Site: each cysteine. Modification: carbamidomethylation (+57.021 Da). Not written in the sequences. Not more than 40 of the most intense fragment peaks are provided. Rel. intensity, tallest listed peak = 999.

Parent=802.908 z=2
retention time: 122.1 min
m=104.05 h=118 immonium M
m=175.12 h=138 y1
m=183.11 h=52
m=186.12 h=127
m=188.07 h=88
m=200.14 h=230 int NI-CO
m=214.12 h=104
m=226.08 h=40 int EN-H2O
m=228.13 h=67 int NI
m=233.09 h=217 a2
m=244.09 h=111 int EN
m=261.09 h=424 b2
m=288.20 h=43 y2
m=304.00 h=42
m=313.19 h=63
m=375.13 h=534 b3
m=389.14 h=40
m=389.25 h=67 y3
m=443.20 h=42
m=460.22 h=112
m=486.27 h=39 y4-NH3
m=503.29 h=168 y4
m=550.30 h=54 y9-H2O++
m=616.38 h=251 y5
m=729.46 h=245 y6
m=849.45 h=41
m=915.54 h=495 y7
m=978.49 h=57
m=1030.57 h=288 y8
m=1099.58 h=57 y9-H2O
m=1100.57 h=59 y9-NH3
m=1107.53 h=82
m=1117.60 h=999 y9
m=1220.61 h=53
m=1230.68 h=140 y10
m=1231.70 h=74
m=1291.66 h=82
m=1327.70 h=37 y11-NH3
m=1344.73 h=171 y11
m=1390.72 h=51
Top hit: MENISDWLLNTIR
Reliability: almost certain, 99%
Calculated monoisotopic mass: 1603.8028 Da
Share of listed intensity explained: 82%
Bonds covered: 11 of 12
Taxon: Helicobacter cinaedi
Neutral mass: 1603.801 Da

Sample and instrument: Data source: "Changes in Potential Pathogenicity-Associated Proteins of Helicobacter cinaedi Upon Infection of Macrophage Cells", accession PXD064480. The analysed material came from Helicobacter cinaedi CCUG 18818 = ATCC BAA-847. Conditions of this sample: strain: ATCC BAA-847. The sample was digested using trypsin. Instrument for these spectra: Q Exactive HF.